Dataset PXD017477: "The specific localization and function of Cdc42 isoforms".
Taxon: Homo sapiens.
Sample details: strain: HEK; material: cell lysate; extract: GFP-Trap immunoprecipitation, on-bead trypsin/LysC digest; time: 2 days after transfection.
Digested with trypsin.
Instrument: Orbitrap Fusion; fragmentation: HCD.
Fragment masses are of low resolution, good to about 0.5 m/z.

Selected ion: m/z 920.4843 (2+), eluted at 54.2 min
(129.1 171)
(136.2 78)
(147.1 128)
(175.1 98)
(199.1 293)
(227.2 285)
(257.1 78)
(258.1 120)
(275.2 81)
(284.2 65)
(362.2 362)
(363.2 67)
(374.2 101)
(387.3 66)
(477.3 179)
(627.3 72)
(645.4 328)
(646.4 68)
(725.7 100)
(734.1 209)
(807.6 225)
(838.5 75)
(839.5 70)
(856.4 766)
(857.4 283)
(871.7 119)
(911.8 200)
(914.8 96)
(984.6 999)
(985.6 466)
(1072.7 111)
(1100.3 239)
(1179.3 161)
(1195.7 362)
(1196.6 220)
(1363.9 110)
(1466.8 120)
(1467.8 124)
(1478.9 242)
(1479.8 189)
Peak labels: y1 = 147.1, y2 = 275.2, y3 = 362.2, y4 = 477.3, y6 = 645.4, y8 = 856.4, y13 = 1466.8, y13²⁺ = 734.1, y14²⁺ = 807.6, b2 = 227.2, b3 = 374.2, b8 = 984.6, b10 = 1195.7, b12 = 1363.9, b13 = 1478.9, y1-H2O = 129.1, y2-H2O = 257.1, y2-NH3 = 258.1, y6-H2O = 627.3, y8-H2O = 838.5, a2 = 199.1, prec-H2O²⁺ = 911.8, y3+i = 363.2, y6+i = 646.4, y8+i = 857.4, b8+i = 985.6, b10+i = 1196.6, y13+i = 1467.8, b13+i = 1479.8
Best candidate: LIFPERIDPNPADSQK (firm)
Modified residues: none | Chemical formula: C82H130N22O26 | Theoretical neutral mass: 1838.9527 Da | Matched intensity: 85% | Measured neutral mass: 1838.954 Da | Order not fixed by the main ion series: P4-D8, P9-N10, P11-A12